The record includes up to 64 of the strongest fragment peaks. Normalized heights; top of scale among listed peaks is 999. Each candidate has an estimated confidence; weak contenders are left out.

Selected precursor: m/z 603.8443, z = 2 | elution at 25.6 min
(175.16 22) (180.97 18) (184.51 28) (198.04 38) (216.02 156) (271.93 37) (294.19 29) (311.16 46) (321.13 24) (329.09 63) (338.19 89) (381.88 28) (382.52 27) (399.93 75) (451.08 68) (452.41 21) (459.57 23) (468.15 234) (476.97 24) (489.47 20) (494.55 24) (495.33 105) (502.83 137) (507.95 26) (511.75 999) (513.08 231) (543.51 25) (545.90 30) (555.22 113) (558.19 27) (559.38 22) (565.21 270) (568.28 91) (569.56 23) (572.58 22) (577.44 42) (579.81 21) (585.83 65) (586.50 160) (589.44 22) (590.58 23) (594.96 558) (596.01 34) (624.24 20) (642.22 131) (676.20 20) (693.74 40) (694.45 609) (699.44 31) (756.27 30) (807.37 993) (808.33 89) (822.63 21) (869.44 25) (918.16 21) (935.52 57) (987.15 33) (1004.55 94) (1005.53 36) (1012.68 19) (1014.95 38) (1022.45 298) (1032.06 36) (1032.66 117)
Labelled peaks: 175.16 (y1) | 338.19 (y2) | 451.08 (y3) | 565.21 (y4) | 694.45 (y5) | 807.37 (y6) | 935.52 (y7) | 468.15 (y7²⁺) | 1022.45 (y8) | 511.75 (y8²⁺) | 568.28 (y9²⁺) | 271.93 (b3) | 513.08 (b5) | 642.22 (b6) | 756.27 (b7) | 869.44 (b8) | 1032.66 (b9) | 321.13 (y2-NH3) | 676.20 (y5-H2O) | 502.83 (y8-H2O²⁺) | 495.33 (b5-H2O) | 624.24 (b6-H2O) | 1004.55 (y8-H2O or a9) | 594.96 (precursor-H2O²⁺) | 808.33 (y6+i)
Proposed sequence: ALSKLENLYR
Certainty: 99%
Other contenders: none
Modified residues: none | Chemical formula: C54H91N15O16 | Precursor mass error: -2.3 ppm | Explained intensity: 78% | Bonds covered: 9 of 9 | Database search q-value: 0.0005 | Protein's organism: Trichococcus patagoniensis | Stretches of unproven order: none

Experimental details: The analysed material came from Trichococcus patagoniensis. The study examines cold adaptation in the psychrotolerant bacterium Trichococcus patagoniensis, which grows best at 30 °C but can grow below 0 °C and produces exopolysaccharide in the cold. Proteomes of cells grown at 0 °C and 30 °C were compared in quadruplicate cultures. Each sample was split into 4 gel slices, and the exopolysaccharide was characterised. Conditions of this sample: strain: DSM 18806T; material: cells; treatment: growth at 30 °C; extract: French press lysate, in-gel tryptic digest; fraction: gel slice d. Protein cleavage by trypsin. Measured on LTQ Orbitrap (CID). The fragment scans are low resolution (about ±0.5 m/z).